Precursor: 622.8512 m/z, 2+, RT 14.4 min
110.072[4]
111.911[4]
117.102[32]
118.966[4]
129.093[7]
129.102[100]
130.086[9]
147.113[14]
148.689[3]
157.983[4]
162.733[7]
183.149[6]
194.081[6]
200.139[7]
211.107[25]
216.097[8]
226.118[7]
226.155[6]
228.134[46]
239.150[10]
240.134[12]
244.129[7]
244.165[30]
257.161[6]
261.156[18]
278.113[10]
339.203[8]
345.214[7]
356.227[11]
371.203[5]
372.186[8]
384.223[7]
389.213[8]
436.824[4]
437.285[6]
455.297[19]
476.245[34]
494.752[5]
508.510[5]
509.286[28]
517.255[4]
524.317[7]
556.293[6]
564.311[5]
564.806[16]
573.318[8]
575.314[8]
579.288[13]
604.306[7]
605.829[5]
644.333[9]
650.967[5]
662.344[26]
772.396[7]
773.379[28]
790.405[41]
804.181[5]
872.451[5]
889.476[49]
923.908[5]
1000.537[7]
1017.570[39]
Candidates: {"VQKVQSVSQNK": 0.99}
Formula: C52H93N17O18
Monoisotopic mass: 1243.6884 Da
Precursor error: -0.5 ppm
Share of listed intensity explained: 72%
Bonds covered: 10 of 10
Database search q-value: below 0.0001
Organism: Homo sapiens
Stretches of unproven order: none
Peak labels:
129.102: y1-18
889.476: y8
228.134: b2
790.405: y7
1017.570: y9
476.245: y4
773.379: y7-17
509.286: y9^2
662.344: y6
211.107: b2-17
455.297: b4
261.156: y2
564.806: y10-17^2
147.113: y1
356.227: b3
130.086: y1-17
644.333: y6-18
372.186: y3-17
389.213: y3
339.203: b3-17
575.314: y5
573.318: y10^2
216.097: QS internal
1000.537: y9-17
244.129: y2-17
772.396: y7-18
200.139: a2
257.161: QK internal
437.285: b4-18
564.311: y10-18^2
872.451: y8-17
371.203: y3-18

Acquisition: The sample analysed here came from Homo sapiens. The digest was prepared with trypsin. Note that the data were acquired on Orbitrap Exploris 240 with HCD fragmentation.